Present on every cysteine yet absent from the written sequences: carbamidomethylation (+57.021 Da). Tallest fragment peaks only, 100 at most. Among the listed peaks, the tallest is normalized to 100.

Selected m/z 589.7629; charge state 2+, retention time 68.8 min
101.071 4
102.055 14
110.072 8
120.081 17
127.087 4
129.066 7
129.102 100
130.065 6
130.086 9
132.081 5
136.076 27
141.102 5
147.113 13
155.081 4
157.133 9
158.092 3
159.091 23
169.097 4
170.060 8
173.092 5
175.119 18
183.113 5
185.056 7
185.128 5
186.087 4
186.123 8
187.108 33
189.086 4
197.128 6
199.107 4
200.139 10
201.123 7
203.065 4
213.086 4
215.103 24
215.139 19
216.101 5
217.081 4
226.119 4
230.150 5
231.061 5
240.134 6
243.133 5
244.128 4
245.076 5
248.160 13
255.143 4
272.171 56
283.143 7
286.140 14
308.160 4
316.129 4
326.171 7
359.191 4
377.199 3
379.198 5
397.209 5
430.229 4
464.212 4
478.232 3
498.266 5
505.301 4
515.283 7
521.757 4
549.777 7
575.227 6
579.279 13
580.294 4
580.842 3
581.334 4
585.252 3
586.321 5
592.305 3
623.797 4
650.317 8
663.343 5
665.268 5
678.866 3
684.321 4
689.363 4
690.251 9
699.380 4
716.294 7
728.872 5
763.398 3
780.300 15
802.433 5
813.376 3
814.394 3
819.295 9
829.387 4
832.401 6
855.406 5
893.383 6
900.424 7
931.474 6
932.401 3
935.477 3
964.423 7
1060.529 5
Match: DVAIDM[Oxidation]MDPR - toss-up; else DVAIDMM[Oxidation]DPR - toss-up
The doubt is over which residue is modified.
Observed mass: 1177.511 Da
Annotation under the best match:
y(1)-17	158.092
y(1)	175.119
a(2)	187.108
b(2)	215.103
y(2)-17	255.143
y(2)	272.171
b(3)	286.140
y(5)	665.268
y(6)	780.300
y(7)-64	829.387
y(7)	893.383
y(8)-64	900.424
y(8)	964.423

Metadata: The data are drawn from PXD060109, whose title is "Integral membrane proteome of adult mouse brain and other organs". The sample was taken from Mus musculus. Experimental condition: genotype: wild type; material: intestine; extract: integral membrane fraction (carbonate-extracted); time: adult. Proteins were subjected to digestion with trypsin.